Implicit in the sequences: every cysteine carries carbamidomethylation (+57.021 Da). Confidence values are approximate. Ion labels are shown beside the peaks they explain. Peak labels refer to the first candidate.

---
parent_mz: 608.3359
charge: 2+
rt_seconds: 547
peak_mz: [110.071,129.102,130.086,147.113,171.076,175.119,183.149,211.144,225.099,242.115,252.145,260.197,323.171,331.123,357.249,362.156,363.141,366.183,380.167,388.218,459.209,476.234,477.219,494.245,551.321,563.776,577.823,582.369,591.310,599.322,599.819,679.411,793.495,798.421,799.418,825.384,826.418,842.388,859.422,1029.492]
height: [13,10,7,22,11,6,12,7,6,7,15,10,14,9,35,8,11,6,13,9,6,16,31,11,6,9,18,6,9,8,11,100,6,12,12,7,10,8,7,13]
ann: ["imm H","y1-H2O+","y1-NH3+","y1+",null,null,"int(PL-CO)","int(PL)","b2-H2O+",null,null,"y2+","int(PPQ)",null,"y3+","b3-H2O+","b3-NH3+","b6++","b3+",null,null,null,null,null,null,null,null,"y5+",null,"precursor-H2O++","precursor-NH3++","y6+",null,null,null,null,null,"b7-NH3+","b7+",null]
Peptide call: QNHR(cit)PPQPLK, probability 90%
Error: +4.3 ppm; Intensity explained: 59%; Backbone bonds with an ion: 7 of 9; Observed mass: 1214.657 Da

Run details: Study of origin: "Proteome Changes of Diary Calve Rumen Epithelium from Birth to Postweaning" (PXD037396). The sample under study is from Bos taurus. Experimental condition: strain: Holstein; material: rumen epithelium. The enzyme used for digestion was trypsin. Note that the data were acquired on Q Exactive HF with HCD fragmentation.